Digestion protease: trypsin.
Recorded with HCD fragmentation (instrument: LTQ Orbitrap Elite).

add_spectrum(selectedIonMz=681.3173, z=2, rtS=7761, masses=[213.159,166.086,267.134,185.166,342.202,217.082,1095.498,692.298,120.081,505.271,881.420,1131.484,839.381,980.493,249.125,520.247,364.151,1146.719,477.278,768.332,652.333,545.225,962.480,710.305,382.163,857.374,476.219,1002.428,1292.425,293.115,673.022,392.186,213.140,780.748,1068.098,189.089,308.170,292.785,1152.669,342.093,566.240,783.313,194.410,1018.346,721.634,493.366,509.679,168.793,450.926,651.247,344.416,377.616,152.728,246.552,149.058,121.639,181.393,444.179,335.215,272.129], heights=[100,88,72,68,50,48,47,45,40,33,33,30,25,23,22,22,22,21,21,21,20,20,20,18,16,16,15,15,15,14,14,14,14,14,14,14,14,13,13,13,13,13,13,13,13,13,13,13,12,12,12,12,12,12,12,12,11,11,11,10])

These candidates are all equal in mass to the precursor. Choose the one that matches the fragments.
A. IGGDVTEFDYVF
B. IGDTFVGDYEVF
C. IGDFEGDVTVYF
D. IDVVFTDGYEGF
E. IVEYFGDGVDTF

E fits best. Matched ions (b and y): 1 for A, 1 for B, 1 for C, 1 for D and 11 for E.

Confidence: firm, 99%
Peak annotations:
- b2, 213.159
- y1, 166.086
- y2, 267.134
- a2, 185.166
- b3, 342.202
- int(DT), 217.082
- b10, 1095.498
- y7-H2O, 692.298
- imm F, 120.081
- b4, 505.271
- b8, 881.420
- y10-H2O, 1131.484
- y2-H2O, 249.125
- y5-H2O, 520.247
- y3-H2O, 364.151
- b5, 652.333
- b9-H2O, 962.480
- y7, 710.305
- y3, 382.163
- y8, 857.374
- y9-H2O, 1002.428
- int(EY), 293.115
- int(DT-CO), 189.089